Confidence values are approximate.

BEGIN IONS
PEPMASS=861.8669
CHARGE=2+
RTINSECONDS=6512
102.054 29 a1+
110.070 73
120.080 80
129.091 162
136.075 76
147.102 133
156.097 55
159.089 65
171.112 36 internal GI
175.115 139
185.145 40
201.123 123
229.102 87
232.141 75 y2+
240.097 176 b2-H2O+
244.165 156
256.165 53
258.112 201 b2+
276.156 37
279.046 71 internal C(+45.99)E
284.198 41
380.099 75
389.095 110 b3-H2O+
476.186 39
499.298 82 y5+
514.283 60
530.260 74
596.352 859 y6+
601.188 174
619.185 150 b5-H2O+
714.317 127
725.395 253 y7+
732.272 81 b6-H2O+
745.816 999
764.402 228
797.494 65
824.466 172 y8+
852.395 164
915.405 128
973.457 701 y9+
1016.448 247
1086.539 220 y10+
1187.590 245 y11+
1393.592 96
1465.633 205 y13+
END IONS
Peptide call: EQC(+45.99)ETIC(+45.99)VEPPGIGR
Estimated probability: 99%
Other possibilities: none in contention
Modifications: methylthio (MMTS) blocking on C3 and methylthio (MMTS) blocking on C7 | Chemical formula: C69H115N19O24S4 | Calculated mass: 1721.7245 Da | Explained intensity: 49% | Bonds covered: 9 of 14 | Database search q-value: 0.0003 | Protein match: Kunitz/Bovine pancreatic trypsin inhibitor domain protein (HPBE_LOCUS19695, A0A3P8C4N6) | Protein positions: 433-447 | Protein's organism: Heligmosomoides polygyrus | Stretches of unproven order: E1-Q2, C3-E4, P11-I13, G14-R15

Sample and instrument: Sample species: Heligmosomoides polygyrus bakeri. The sample: material: excretory-secretory products; time: L4 stage (6 days post infection). Protease for the digest: trypsin. For these measurements the instrument was LTQ Orbitrap Elite.